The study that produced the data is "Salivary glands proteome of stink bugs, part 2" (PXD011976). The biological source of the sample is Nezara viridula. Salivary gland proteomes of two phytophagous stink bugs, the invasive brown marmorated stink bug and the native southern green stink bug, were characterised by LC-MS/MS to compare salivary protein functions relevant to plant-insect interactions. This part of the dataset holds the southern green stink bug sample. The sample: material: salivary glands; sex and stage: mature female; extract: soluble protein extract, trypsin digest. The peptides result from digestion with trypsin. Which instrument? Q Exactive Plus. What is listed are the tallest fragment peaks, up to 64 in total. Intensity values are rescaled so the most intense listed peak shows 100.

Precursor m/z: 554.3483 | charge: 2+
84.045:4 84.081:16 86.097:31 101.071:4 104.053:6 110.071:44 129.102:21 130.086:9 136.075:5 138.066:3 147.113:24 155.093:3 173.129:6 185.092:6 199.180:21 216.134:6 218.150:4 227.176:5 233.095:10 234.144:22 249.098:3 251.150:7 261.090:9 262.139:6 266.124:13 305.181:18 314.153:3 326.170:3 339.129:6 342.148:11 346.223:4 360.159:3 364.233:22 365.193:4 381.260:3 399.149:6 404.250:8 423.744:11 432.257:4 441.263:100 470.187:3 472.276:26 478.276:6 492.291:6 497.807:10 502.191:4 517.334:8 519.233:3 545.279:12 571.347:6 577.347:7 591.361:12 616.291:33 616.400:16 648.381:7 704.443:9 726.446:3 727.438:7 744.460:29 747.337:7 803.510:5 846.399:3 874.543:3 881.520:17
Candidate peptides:
1. LLHQVLVASK, 0.99
Monoisotopic mass: 1106.6812 Da | Error: +0.8 ppm | Bond coverage: 9 of 9 | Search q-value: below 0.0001 | From protein: Eukaryotic translation initiation factor 3 subunit M (NEZAVI_LOCUS5702, A0A9P0H456) | Organism: Nezara viridula | Residues the ladder does not order: none
Peaks accounted for: {"immonium Q-NH3": 84.05, "immonium K-NH3": 84.08, "immonium L/I": 86.10, "immonium Q": 101.07, "immonium H": 110.07, "y1-H2O": 129.10, "y1-NH3": 130.09, "y1": 147.11, "a2": 199.18, "y2-H2O": 216.13, "b2": 227.18, "y2": 234.14, "internal-LH": 251.15, "internal-HQ": 266.12, "y3": 305.18, "b3-H2O": 346.22, "b3": 364.23, "internal-HQV": 365.19, "y4": 404.25, "y8-H2O++": 432.26, "y8++": 441.26, "internal-LHQV": 478.28, "b4": 492.29, "y9++": 497.81, "y5": 517.33, "b5": 591.36, "y6": 616.40, "b6": 704.44, "y7-H2O": 726.45, "y7-NH3": 727.44, "y7": 744.46, "b7": 803.51, "b8": 874.54, "y8": 881.52}
Looks chimeric with: EMVMPGEDAK/2 at m/z 553.75, with y2 218.15, b2 261.09, b3 360.16, y6 616.29, y7 747.34, y8 846.40